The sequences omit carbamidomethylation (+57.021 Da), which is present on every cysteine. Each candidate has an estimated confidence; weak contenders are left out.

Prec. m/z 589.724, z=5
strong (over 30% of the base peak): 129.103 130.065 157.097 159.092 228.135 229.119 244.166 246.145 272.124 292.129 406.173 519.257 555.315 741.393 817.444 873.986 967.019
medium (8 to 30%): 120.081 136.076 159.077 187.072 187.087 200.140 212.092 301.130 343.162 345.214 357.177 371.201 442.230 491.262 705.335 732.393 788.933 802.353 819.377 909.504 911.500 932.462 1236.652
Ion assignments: 244.166 is y2; 345.214 is y3; 1236.652 is y10; 732.393 is y12++; 788.933 is y13++; 817.444 is y14++; 873.986 is y15++; 909.504 is y16++; 967.019 is y17++; 228.135 is b2; 129.103 is y1-H2O; 200.140 is a2; 157.097 is internal GV; 159.077 is internal GT; 187.072 is internal DA; 229.119 is internal DL; 272.124 is internal GVD; 343.162 is internal GVDA; 357.177 is internal DALG; 136.076 is Imm-Y; 159.092 is Imm-W
Possible peptides:
* (+42.01)-KGTDLWLGVDALGLNIYEKDDKLTPK 70%
* K(+42.01)GTDLWLGVDALGLNIYEKDDKLTPK 20%
The peaks do not settle the modification site.
Observed mass: 2943.584 Da

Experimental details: Origin (species): Homo sapiens. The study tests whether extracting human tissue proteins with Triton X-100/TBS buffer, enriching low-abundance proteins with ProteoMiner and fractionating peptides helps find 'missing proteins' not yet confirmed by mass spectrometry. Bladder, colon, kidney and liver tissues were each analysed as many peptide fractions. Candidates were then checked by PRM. The sample: material: bladder tissue; method: LC-MS/MS, Q Exactive HF. Proteins were digested with trypsin. Precursor fragmentation: HCD.